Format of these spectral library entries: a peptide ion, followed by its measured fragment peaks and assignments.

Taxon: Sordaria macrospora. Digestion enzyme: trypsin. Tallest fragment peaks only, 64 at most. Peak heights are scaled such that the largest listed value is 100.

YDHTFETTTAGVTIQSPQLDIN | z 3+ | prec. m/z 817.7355
185.09 (7.54)
187.14 (12.26)
201.12 (21.73)
215.14 (14.05)
216.10 (6.98)
226.12 (39.62)
228.13 (23.08) "y2-H2O"
229.12 (17.86) "y2-NH3"
240.13 (9.08)
246.14 (18.05) "y2"
305.18 (7.41)
313.15 (13.76) "int. QSP"
339.20 (12.23) "int. PQL"
359.17 (19.49)
426.23 (9.64) "int. IQSP"
437.20 (7.75)
454.23 (100.00) "int. PQLD"
517.20 (6.93) "b4"
522.24 (8.42)
532.30 (11.32)
539.31 (7.86)
541.26 (43.73)
567.32 (11.50)
651.30 (8.29)
652.30 (11.40)
654.35 (10.86)
664.27 (10.74) "b5"
669.32 (18.51)
699.37 (27.69) "y6"
702.41 (9.39)
704.31 (7.32)
782.40 (10.63)
786.40 (12.49) "y7"
793.30 (27.88) "b6"
832.37 (14.73)
849.39 (17.36)
870.50 (57.71)
876.35 (11.85) "b7-H2O"
883.45 (9.34)
894.36 (14.45) "b7"
959.38 (10.29)
977.39 (12.35) "b8-H2O"
995.41 (12.47) "b8"
1014.54 (13.92)
1060.43 (31.13)
1078.44 (30.83) "b9-H2O"
1096.44 (11.33) "b9"
1129.57 (11.11)
1131.47 (7.65)
1149.47 (12.96) "b10-H2O"
1150.49 (15.47)
1167.46 (14.03)
1168.49 (15.36)
1206.50 (19.70) "b11-H2O"
1208.56 (6.97)
1224.52 (68.60) "b11"
1226.65 (67.68)
1227.64 (90.14) "y11"
1323.58 (34.67) "b12"
1406.61 (10.66) "b13-H2O"
1407.62 (18.90)
1424.62 (13.85) "b13"
1520.68 (8.01)
1753.79 (10.77)
Probability correct: 0.90

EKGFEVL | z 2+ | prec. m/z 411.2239
70.06 (2.87)
72.08 (74.07) "imm V"
82.72 (1.01)
84.04 (3.49) "imm E-H2O"
84.08 (15.21) "imm K-NH3"
86.10 (100.00) "imm L/I"
95.60 (1.07)
102.06 (7.81) "a1"
120.08 (7.21) "imm F"
126.47 (1.55)
129.07 (1.88)
129.10 (9.75)
130.05 (3.50)
132.10 (98.00) "y1"
177.10 (5.50) "int. GF-CO"
183.11 (4.54)
195.11 (1.64)
205.10 (14.00) "int. GF"
229.12 (1.49) "int. EV"
231.17 (8.78) "y2"
240.13 (12.87) "b2-H2O"
258.14 (5.68) "b2"
273.14 (2.79)
277.12 (1.03)
297.15 (1.76) "b3-H2O"
301.79 (1.51)
309.17 (1.42)
313.67 (1.55)
315.16 (1.44) "b3"
323.17 (1.04)
334.14 (12.55) "int. GFE"
339.20 (2.89)
351.17 (6.23)
357.21 (1.17)
369.18 (3.56)
387.20 (1.72)
399.20 (1.84)
408.19 (5.69)
416.23 (5.20)
444.22 (9.98) "b4-H2O"
450.23 (2.10)
462.24 (2.49) "b4"
472.42 (1.19)
490.23 (2.23)
498.27 (2.05)
507.25 (1.57)
515.29 (1.15)
516.28 (1.91)
527.26 (2.79)
545.27 (2.30)
555.26 (5.01)
573.27 (9.86) "b5-H2O"
591.28 (10.77) "b5"
626.32 (1.79)
644.34 (2.55)
654.32 (1.71)
672.33 (2.89) "b6-H2O"
690.35 (2.71) "b6"
709.48 (1.47)
Probability correct: 0.95

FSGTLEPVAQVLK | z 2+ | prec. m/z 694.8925
110.07 (2.19)
120.08 (44.60) "imm F"
126.49 (2.07)
129.10 (5.78) "y1-H2O"
147.11 (9.38) "y1"
159.08 (2.43) "int. GT"
162.09 (4.62)
197.13 (4.43) "int. PV"
200.10 (4.03) "int. AQ"
201.09 (2.02)
207.11 (19.32) "a2"
215.14 (5.22) "int. TL"
217.10 (2.17) "b2-H2O"
228.10 (6.12) "int. SGT-H2O"
235.11 (14.78) "b2"
243.13 (6.12) "int. LE"
246.11 (5.90) "int. SGT"
254.15 (7.81)
259.17 (1.73)
260.20 (6.71) "y2"
268.16 (2.16) "int. PVA"
274.12 (7.34) "b3-H2O"
292.13 (2.14) "b3"
299.17 (2.59) "int. VAQ"
301.84 (3.98)
313.19 (2.14)
341.18 (8.87)
348.16 (5.44)
359.26 (6.34) "y3"
365.18 (2.22) "a4"
375.17 (9.33) "b4-H2O"
393.18 (4.11) "b4"
396.22 (12.08) "int. PVAQ"
443.23 (2.42)
460.25 (8.83)
467.29 (2.62)
470.23 (7.14)
478.26 (6.67) "a5"
487.32 (7.53) "y4"
488.24 (7.12) "b5-H2O"
495.29 (14.78) "int. PVAQV"
506.27 (2.26) "b5"
507.25 (2.08)
558.36 (12.54) "y5"
572.27 (1.79)
589.31 (1.96)
602.86 (2.22)
606.33 (2.69)
608.37 (4.28) "int. PVAQVL"
617.29 (7.03) "b6-H2O"
624.34 (2.23)
638.34 (3.90)
699.44 (3.20)
737.43 (2.98)
754.48 (100.00) "y7"
765.33 (2.52)
865.52 (11.29) "y8-H2O"
883.52 (29.91) "y8"
930.40 (2.42)
932.12 (1.95)
996.60 (17.29) "y9"
1097.65 (4.84) "y10"
1154.68 (13.15) "y11"
1241.70 (2.18) "y12"
Probability correct: 0.99

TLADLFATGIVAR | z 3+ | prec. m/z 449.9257
120.08 (49.32) "imm F"
126.46 (1.39)
141.07 (2.19) "int. TG-H2O"
142.12 (1.60)
145.10 (1.81) "int. AT-CO"
158.09 (3.84) "y1-NH3"
159.08 (4.79) "int. TG"
171.11 (4.75) "int. GI"
173.09 (1.96) "int. AT"
175.12 (19.18) "y1"
185.13 (1.73) "int. LA"
185.16 (1.60)
187.07 (5.72) "int. AD"
187.14 (100.00) "a2"
197.13 (1.44) "b2-H2O"
201.12 (13.31)
215.14 (21.84) "b2"
229.13 (7.29)
229.66 (1.93) "y4++"
233.16 (4.96) "int. LF-CO"
246.16 (13.01) "y2"
261.16 (4.57) "int. LF"
270.18 (1.47) "int. GIV"
272.16 (6.31) "int. TGI"
285.23 (12.71)
286.18 (1.46) "b3"
300.15 (21.34) "int. LAD"
302.15 (1.64)
308.69 (1.81) "y6++"
312.15 (1.38)
328.20 (5.17) "y3-NH3"
335.21 (6.76) "y7-H2O++"
345.22 (50.63) "y3"
376.19 (3.56) "int. DLF"
383.19 (8.69) "b4-H2O"
401.20 (15.31) "b4"
408.74 (5.16) "y8-H2O++"
419.23 (1.39)
429.21 (1.37)
447.22 (4.85) "int. ADLF"
458.31 (21.47) "y4"
465.28 (2.41) "y9-H2O++"
486.29 (6.27) "a5"
496.28 (9.07) "b5-H2O"
498.29 (1.37)
503.25 (2.91)
514.29 (11.79) "b5"
515.33 (82.67) "y5"
530.26 (4.82)
572.35 (1.84)
598.36 (3.74) "y6-H2O"
601.29 (2.42)
615.34 (1.41) "y12-NH3++"
616.38 (51.46) "y6"
626.35 (1.65)
643.34 (5.62) "b6-H2O"
661.35 (6.92) "b6"
669.40 (45.00) "y7-H2O"
687.42 (30.59) "y7"
732.38 (1.53)
816.47 (38.60) "y8-H2O"
817.47 (6.27)
834.48 (7.53) "y8"
929.54 (2.76)
Probability correct: 0.99